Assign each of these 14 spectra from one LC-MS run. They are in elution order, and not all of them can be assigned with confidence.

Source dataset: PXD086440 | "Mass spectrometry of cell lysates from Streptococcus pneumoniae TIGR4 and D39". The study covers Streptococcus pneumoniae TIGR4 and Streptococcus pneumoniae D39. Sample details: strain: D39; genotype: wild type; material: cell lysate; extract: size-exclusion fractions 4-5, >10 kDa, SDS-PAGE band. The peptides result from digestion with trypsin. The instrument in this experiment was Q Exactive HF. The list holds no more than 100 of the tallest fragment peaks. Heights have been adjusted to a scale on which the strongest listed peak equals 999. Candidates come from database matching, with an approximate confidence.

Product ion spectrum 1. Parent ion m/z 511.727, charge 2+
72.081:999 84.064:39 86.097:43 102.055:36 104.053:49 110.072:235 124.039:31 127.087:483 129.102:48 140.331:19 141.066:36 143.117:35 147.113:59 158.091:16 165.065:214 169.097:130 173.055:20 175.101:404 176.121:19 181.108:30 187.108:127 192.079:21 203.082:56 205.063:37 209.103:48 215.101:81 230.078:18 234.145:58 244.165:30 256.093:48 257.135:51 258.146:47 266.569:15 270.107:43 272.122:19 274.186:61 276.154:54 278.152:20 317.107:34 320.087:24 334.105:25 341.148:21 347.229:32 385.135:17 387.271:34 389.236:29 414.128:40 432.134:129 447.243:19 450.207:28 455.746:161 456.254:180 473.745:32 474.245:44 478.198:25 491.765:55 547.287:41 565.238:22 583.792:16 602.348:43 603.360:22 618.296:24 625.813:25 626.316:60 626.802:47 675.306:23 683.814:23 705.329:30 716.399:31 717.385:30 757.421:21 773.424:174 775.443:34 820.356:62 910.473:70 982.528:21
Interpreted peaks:
m/z 86.097: Imm-L/I
m/z 102.055: Imm-E
m/z 104.053: Imm-M
m/z 129.102: y1-H2O+
m/z 147.113: y1+
m/z 203.082: b2+
m/z 258.146: y2-H2O+
m/z 276.154: y2+
m/z 389.236: y3+
m/z 618.296: y5+
m/z 705.329: y6+
m/z 820.356: y7+
Interpretation: AMDSNDIEK
P(correct): 90%
Monoisotopic mass: 1021.4386 Da
Bonds covered: 6 of 8
Species: Streptococcus pneumoniae
Order not fixed by the main ion series: A1-M2, N5-D6

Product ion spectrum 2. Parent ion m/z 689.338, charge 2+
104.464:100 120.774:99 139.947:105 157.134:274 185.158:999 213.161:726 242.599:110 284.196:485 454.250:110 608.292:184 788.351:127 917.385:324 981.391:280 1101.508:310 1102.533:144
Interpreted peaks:
m/z 213.161: b2+
m/z 284.196: b3+
m/z 608.292: y5+
m/z 788.351: y7-CH4SO+
m/z 981.391: y8+
Interpretation: IVAIEDETGQM[+15.9949]R
P(correct): 90%
Monoisotopic mass: 1376.6606 Da
Bonds covered: 4 of 11
Species: Streptococcus pneumoniae
Order not fixed by the main ion series: I1-V2, E5-E7, T8-R12

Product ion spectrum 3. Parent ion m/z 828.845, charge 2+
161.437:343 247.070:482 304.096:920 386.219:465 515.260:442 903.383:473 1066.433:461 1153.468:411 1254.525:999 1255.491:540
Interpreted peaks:
m/z 247.070: b2+
m/z 304.096: b3+
m/z 386.219: y3+
m/z 515.260: y4+
m/z 903.383: y8+
m/z 1066.433: y9+
m/z 1153.468: y10+
m/z 1254.525: y11+
Interpretation: MDGVTSYSEGDEPNR
P(correct): 99%
Monoisotopic mass: 1655.6733 Da
Bonds covered: 8 of 14
Species: Streptococcus pneumoniae
Order not fixed by the main ion series: M1-D2, S8-D11, P13-R15

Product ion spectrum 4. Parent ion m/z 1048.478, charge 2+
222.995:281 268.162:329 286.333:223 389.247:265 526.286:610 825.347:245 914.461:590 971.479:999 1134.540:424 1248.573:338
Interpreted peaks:
m/z 268.162: b3-H2O+
m/z 389.247: y3+
m/z 914.461: y7+
m/z 971.479: y8+
m/z 1134.540: y9+
Interpretation: ATISNC[+57.0215]SNNYGPYQHIEK
P(correct): 60%
Close rivals: another sequence or form 40%

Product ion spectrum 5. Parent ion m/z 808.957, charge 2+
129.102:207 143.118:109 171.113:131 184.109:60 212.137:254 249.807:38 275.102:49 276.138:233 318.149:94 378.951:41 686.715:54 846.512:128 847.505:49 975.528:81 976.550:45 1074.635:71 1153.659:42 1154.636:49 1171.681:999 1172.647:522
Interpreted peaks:
m/z 143.118: a2+
m/z 171.113: b2+
m/z 276.138: internal-M[+15.9949]K
m/z 318.149: b3+
m/z 846.512: y8+
m/z 975.528: y9+
m/z 1074.635: y10+
m/z 1153.659: y11-H2O+
m/z 1154.636: y11-NH3+
m/z 1171.681: y11+
Interpretation: AVM[+15.9949]KPVEGTILTVSR
P(correct): 90%
Monoisotopic mass: 1615.8967 Da
Bonds covered: 6 of 14
Species: Streptococcus pneumoniae
Order not fixed by the main ion series: A1-V2, G8-R15

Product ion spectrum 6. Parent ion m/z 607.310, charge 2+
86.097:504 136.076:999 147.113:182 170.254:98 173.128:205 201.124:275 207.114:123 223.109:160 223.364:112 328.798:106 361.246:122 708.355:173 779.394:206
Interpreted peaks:
m/z 86.097: Imm-L/I
m/z 136.076: Imm-Y
m/z 147.113: y1+
m/z 173.128: a2+
m/z 201.124: b2+
m/z 361.246: y3+
m/z 708.355: y6+
m/z 779.394: y7+
Interpretation: LSYAASMETIK
P(correct): 99%
Monoisotopic mass: 1212.6060 Da
Bonds covered: 5 of 10
Species: Streptococcus pneumoniae
Order not fixed by the main ion series: L1-S2, Y3-A4, S6-E8, T9-I10

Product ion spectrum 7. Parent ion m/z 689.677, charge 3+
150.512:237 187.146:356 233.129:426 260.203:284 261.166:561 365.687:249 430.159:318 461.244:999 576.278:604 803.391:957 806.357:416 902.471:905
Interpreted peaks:
m/z 461.244: y4+
m/z 576.278: y5+
m/z 803.391: y7+
m/z 806.357: b7+
m/z 902.471: y8+
Interpretation: LQQESGYPYVVNIDTANR
P(correct): 90%
Monoisotopic mass: 2066.0069 Da
Bonds covered: 5 of 17
Species: Streptococcus pneumoniae
Order not fixed by the main ion series: L1-Y7, P8-V10, N12-I13, T15-R18

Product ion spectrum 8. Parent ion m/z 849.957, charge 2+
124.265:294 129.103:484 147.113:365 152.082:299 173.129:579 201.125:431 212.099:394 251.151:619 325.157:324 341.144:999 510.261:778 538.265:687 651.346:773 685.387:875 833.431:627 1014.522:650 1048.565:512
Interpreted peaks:
m/z 129.103: y1-H2O+
m/z 147.113: y1+
m/z 173.129: a2+
m/z 201.125: b2+
m/z 251.151: internal-HL
m/z 341.144: internal-PNE
m/z 538.265: b5+
m/z 651.346: b6+
m/z 685.387: y6+
m/z 1014.522: b9+
m/z 1048.565: y9+
Interpretation: SLEAHLTVYPNEVVK
P(correct): 90%
Monoisotopic mass: 1697.8988 Da
Bonds covered: 5 of 14
Species: Streptococcus pneumoniae
Order not fixed by the main ion series: S1-L2, E3-H5, T7-Y9, P10-V14

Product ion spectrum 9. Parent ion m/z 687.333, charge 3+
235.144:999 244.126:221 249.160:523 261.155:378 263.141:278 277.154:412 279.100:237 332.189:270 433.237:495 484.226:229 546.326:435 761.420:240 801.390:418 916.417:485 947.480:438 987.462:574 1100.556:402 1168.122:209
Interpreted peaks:
m/z 235.144: a2+
m/z 244.126: y2-NH3+
m/z 261.155: y2+
m/z 263.141: b2+
m/z 279.100: internal-DY
m/z 332.189: y3+
m/z 433.237: y4+
m/z 546.326: y5+
m/z 761.420: y7+
m/z 947.480: y9+
Interpretation: YVSDLGLSDYDASQLTANK
P(correct): 90%
Monoisotopic mass: 2058.9746 Da
Bonds covered: 7 of 18
Species: Streptococcus pneumoniae
Order not fixed by the main ion series: Y1-V2, S3-Y10, D11-A12, S13-Q14, N18-K19

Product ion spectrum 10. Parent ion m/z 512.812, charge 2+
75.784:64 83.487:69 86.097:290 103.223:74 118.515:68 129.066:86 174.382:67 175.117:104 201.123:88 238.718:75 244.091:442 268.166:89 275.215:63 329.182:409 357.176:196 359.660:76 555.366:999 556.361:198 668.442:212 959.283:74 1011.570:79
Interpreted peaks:
m/z 86.097: Imm-L/I
m/z 129.066: b2+
m/z 175.117: y1+
m/z 244.091: b3+
m/z 268.166: internal-PAV
m/z 329.182: a4+
m/z 357.176: b4+
m/z 555.366: y5+
m/z 668.442: y6+
Interpretation: AGDIIPAVLR
P(correct): 99%
Monoisotopic mass: 1023.6077 Da
Bonds covered: 5 of 9
Species: Streptococcus pneumoniae
Order not fixed by the main ion series: A1-G2, P6-L9

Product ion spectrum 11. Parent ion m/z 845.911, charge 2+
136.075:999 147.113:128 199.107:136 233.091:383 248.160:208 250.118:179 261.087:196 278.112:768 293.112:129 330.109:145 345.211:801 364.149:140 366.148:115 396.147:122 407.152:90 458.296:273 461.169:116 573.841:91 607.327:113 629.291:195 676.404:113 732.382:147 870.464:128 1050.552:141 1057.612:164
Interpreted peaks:
m/z 136.075: Imm-Y
m/z 147.113: y1+
m/z 199.107: internal-PT
m/z 248.160: y2+
m/z 250.118: a2+
m/z 261.087: b2-NH3+
m/z 278.112: b2+
m/z 293.112: internal-YE
m/z 345.211: y3+
m/z 364.149: internal-YEA
m/z 366.148: internal-M[+15.9949]AF
m/z 458.296: y4+
m/z 676.404: y6+
m/z 1050.552: y9+
Interpretation: YNYEAVQM[+15.9949]AFLPTK
P(correct): 99%
Monoisotopic mass: 1689.8072 Da
Bonds covered: 7 of 13
Species: Streptococcus pneumoniae
Order not fixed by the main ion series: Y1-N2, Y3-A5, V6-M8, A9-F10

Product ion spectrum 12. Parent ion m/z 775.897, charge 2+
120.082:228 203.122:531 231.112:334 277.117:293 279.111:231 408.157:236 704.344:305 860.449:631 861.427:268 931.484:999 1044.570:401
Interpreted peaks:
m/z 120.082: Imm-F
m/z 203.122: a2+
m/z 231.112: b2+
m/z 277.117: internal-FE
m/z 408.157: internal-MFE
m/z 860.449: y8+
m/z 931.484: y9+
m/z 1044.570: y10+
Interpretation: VMFEIAGVSEEIAR
P(correct): 90%
Monoisotopic mass: 1549.7810 Da
Bonds covered: 4 of 13
Species: Streptococcus pneumoniae
Order not fixed by the main ion series: V1-M2, F3-E4, G7-R14

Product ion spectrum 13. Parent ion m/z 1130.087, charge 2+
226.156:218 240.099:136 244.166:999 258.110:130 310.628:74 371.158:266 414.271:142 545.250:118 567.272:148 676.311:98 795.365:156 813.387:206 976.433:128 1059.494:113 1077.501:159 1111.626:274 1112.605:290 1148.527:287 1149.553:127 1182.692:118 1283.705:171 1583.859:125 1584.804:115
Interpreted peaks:
m/z 226.156: y2-H2O+
m/z 240.099: b2-H2O+
m/z 244.166: y2+
m/z 258.110: b2+
m/z 371.158: internal-PGTD
m/z 414.271: y4+
m/z 795.365: b7-H2O+
m/z 813.387: b7+
m/z 976.433: b8+
m/z 1059.494: b9-H2O+
m/z 1077.501: b9+
m/z 1111.626: y11+
m/z 1148.527: b10+
m/z 1182.692: y12+
m/z 1283.705: y13+
m/z 1583.859: y15+
Interpretation: EQFSALHYTAPGTDLTLGLPK
P(correct): 90%
Monoisotopic mass: 2258.1583 Da
Bonds covered: 8 of 20
Species: Streptococcus pneumoniae
Order not fixed by the main ion series: E1-Q2, F3-L6, P11-L17, G18-L19, P20-K21

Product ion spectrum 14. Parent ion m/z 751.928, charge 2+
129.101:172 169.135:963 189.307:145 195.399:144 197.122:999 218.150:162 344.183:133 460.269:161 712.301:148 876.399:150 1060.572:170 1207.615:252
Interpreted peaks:
m/z 129.101: y1-H2O+
m/z 169.135: a2+
m/z 218.150: y2+
m/z 344.183: internal-ELT
m/z 460.269: y4+
m/z 1060.572: y10+
Interpretation: VPVFGSELTIELAK
P(correct): 60%
Close rivals: another sequence or form 40%